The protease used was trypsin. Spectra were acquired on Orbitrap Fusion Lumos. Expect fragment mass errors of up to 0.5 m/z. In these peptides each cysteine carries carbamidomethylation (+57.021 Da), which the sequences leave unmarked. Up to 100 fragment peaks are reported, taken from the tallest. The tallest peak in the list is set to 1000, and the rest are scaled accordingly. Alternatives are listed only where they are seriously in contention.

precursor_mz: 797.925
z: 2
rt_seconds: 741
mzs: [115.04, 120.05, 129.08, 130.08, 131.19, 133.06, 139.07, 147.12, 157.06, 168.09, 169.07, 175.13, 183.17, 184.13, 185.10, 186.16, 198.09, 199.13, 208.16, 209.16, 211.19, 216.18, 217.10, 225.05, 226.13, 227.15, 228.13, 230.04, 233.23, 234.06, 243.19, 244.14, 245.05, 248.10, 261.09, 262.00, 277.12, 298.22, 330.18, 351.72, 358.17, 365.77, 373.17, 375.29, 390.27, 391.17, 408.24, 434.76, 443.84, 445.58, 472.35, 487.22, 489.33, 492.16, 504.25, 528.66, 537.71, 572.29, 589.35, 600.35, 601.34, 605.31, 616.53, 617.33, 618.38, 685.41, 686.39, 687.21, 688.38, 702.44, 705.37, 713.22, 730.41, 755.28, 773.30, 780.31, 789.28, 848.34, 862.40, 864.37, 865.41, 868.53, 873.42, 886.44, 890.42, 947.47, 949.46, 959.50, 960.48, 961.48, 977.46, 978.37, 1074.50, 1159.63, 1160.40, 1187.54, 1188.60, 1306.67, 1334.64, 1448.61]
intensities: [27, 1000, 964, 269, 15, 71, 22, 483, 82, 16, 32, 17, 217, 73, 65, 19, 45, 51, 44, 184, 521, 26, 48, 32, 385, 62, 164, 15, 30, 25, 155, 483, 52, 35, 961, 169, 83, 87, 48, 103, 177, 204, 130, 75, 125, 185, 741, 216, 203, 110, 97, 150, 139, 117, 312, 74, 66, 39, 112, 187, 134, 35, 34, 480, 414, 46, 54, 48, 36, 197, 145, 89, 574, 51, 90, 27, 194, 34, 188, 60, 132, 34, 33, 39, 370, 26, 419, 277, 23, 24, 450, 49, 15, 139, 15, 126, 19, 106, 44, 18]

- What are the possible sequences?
  ARFELLCSPLFNK, probability 0.99

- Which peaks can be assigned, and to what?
  * 120.05 = immonium F
* 129.08 = y(1)-H2O
* 261.09 = y(2)
* 408.24 = y(3)
* 730.41 = b(6)
* 211.19 = b(2)-NH3
* 147.12 = y(1)
* 244.14 = y(2)-NH3
* 617.33 = b(5)
* 977.46 = b(8)
* 618.38 = y(5)
* 890.42 = b(7)
* 504.25 = b(4)
* 959.50 = b(8)-H2O
* 365.77 = b(6)²⁺
* 702.44 = a(6)
* 862.40 = a(7)
* 600.35 = b(5)-NH3 or y(5)-H2O
* 391.17 = y(3)-NH3
* 358.17 = b(3)-NH3
* 228.13 = b(2)
* 243.19 = y(2)-H2O
* 487.22 = b(4)-NH3
* 705.37 = y(6)
* 1159.63 = a(10)
* 489.33 = b(8)²⁺
* 865.41 = y(7)
* 1187.54 = b(10)
* 390.27 = y(3)-H2O
* 589.35 = a(5)
* 1306.67 = a(11)
* 375.29 = b(3)
* 978.37 = b(8) 13C
* 1334.64 = b(11)
* 848.34 = y(7)-NH3
* 873.42 = b(7)-NH3
* 961.48 = y(8)-NH3
* 1188.60 = b(10) 13C
* 1074.50 = b(9)

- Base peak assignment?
  You are looking at immonium F at m/z 120.05, which corresponds to the immonium ion of phenylalanine.

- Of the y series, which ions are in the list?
  y1, y2, y3, y5, y6 and y7.